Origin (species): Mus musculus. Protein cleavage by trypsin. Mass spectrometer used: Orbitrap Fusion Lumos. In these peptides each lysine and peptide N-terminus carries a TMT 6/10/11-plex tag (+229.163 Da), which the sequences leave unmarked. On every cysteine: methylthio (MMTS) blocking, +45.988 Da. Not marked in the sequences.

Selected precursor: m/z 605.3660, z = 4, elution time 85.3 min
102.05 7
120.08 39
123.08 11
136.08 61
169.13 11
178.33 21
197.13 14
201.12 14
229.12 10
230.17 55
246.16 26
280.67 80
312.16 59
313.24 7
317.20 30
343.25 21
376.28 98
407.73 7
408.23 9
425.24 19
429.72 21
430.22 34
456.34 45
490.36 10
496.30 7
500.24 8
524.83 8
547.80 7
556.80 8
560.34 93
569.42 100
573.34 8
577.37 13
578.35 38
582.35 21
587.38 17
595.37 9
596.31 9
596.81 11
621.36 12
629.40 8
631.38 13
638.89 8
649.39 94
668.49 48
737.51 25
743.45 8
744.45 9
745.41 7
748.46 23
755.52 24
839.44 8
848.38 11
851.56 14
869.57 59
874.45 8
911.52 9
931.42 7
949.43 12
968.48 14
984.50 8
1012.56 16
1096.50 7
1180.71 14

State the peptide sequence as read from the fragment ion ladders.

Converting the precursor at m/z 605.3660 (4+) to neutral mass gives 2417.435 Da.

From a start of water plus a proton (19.018), the y ions read from the C-terminal end:
y1 376.28: +357.26 = K(+229.16)
y(n) 578.35: +202.07 = a gap that could be A + M, or D + S
y(n) 649.39: +71.04 = A
y(n) 748.46: +99.07 = V
y(n) 911.52: +163.06 = Y
y(n) 1012.56: +101.04 = T
From the final y ion to the whole peptide (MH+): 1405.88 = an unassigned stretch

With a proton (1.007) as the starting point, the b ladder from the N-terminus reads:
b1 343.25: +342.24 = L/I with the terminal +229.16
b2 456.34: +113.09 = L/I
b3 569.42: +113.08 = L/I
b4 668.49: +99.07 = V
b5 755.52: +87.03 = S
b6 869.57: +114.05 = N
b(n) 1180.71: +311.14 = an unassigned stretch

From b 1180.71, y 1012.56 and the neutral mass: 226.18 = a mass that would fit L/I + L/I

Sequence with mass gaps: LLLVSN[311.14 Da][226.18 Da]TYVA[202.07 Da]K. Read L as L or I.

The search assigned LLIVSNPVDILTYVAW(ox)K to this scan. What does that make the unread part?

Gap 311.14 -> PVD (311.148)
Gap 226.18 -> IL (226.168)
Gap 202.07 -> W(ox) (202.074)
Peptide mass: 2417.434 Da (calculated).

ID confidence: fairly high
Explained peaks:
136.08  immonium Y
169.13  int PV-CO
197.13  int PV
201.12  int DI-CO
229.12  int DI
230.17  cleaved tag
312.16  int PVD
343.25  b1
376.28  y1
425.24  int PVDI
456.34  b2
560.34  y2-H2O
569.42  b3
578.35  y2
631.38  y3-H2O
649.39  y3
668.49  b4
737.51  b5-H2O
748.46  y4
755.52  b5
851.56  b6-H2O
869.57  b6
911.52  y5
1012.56  y6
1180.71  b9